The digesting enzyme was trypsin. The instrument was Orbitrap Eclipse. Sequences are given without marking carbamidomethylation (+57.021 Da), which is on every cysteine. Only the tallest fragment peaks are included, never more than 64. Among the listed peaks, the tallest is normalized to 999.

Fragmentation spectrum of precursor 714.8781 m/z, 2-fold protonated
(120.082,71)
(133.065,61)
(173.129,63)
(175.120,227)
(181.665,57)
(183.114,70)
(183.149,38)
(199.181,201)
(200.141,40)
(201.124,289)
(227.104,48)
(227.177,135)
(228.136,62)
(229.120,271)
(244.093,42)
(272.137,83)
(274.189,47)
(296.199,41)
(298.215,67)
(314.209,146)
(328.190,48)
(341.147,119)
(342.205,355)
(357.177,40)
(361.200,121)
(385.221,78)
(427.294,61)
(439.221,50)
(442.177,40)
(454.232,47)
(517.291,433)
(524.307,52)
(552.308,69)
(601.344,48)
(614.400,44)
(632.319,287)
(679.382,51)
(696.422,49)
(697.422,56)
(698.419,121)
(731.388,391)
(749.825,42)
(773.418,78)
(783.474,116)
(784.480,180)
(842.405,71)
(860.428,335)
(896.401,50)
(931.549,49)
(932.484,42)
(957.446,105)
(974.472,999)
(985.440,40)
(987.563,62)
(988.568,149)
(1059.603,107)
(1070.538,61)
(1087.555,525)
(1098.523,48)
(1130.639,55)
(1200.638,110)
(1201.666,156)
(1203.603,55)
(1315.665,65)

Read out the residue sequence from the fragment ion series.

The neutral mass calculated from the precursor m/z 714.8781 and charge 2+ is 1427.742 Da.

The y ladder begins at 19.018 (water plus a proton) and is read from the C-terminus:
y1 175.120: +156.102 = R
y2 361.200: +186.080 = W
y(n) 517.291: +156.091 = a gap that fits R, or G + V (order open)
y(n) 632.319: +115.028 = D
y(n) 731.388: +99.069 = V
y(n) 860.428: +129.040 = E
y(n) 974.472: +114.044 = N
y(n) 1087.555: +113.083 = L/I
y(n) 1200.638: +113.083 = L/I
y(n) 1315.665: +115.027 = D
End of the y ladder to MH+: 113.08 = L/I

Start at 1.007 (a proton) and follow the b series from the N-terminus:
b2 229.120: +228.113 = a gap that fits D + L/I, or E + V, or M + P (order open)
b3 342.205: +113.085 = L/I

Partial sequence: LDLLNEVD[156.091]WR. I and L are not distinguished.

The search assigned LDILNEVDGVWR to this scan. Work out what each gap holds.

GV weighs 156.090, for the gap of 156.091.
The whole peptide comes to 1427.741 Da, against 1427.742 measured.

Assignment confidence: confident
Assigned peaks: 175.120 = y1+, 361.200 = y2+, 517.291 = y4+, 632.319 = y5+, 731.388 = y6+, 860.428 = y7+, 974.472 = y8+, 1087.555 = y9+, 1200.638 = y10+, 1315.665 = y11+, 229.120 = b2+, 342.205 = b3+, 957.446 = y8-NH3+, 1070.538 = y9-NH3+, 552.308 = b5-NH3+, 201.124 = a2+, 314.209 = a3+, 199.181 = internal IL-CO, 200.141 = internal LN-CO, 227.177 = internal IL, 228.136 = internal LN, 244.093 = internal NE, 357.177 = internal LNE